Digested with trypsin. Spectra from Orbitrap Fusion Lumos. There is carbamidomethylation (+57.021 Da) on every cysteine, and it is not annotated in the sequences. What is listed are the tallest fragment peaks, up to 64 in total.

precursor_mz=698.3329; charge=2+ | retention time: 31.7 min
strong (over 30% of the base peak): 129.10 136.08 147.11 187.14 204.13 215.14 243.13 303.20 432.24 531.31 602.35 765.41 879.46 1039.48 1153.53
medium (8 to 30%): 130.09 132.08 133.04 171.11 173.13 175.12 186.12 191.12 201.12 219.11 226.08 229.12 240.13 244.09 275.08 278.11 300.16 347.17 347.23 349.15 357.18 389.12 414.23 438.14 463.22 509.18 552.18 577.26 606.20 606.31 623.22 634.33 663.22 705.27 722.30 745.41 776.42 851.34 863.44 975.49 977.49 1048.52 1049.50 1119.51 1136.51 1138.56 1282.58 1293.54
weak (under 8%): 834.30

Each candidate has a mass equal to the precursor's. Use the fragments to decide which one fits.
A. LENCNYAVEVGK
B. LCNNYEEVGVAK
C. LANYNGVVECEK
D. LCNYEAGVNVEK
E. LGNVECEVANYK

A
Matched fragment ions of the b and y series: 14 for A, 3 for B, 2 for C, 2 for D and 3 for E.

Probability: 99%
Peak assignments: 215.14 -> a(2); 204.13 -> y(2); 129.10 -> y(1)-H2O; 602.35 -> y(6); 243.13 -> b(2); 432.24 -> y(4); 303.20 -> y(3); 1153.53 -> y(10); 879.46 -> y(8); 531.31 -> y(5); 765.41 -> y(7); 1039.48 -> y(9); 147.11 -> y(1); 136.08 -> imm(Y); 275.08 -> NC internal; 414.23 -> y(4)-H2O; 201.12 -> VE-CO internal; 130.09 -> y(1)-NH3; 1282.58 -> y(11); 552.18 -> NCNY internal; 357.18 -> b(3); 186.12 -> y(2)-H2O; 438.14 -> CNY internal; 463.22 -> YAVE internal; 349.15 -> NYA internal; 509.18 -> CNYA internal; 278.11 -> NY internal; 300.16 -> AVE internal; 133.04 -> imm(C(cam)); 171.11 -> AV internal; 389.12 -> NCN internal; 226.08 -> EN-H2O internal; 577.26 -> y(10) 2+; 229.12 -> VE internal; 244.09 -> EN internal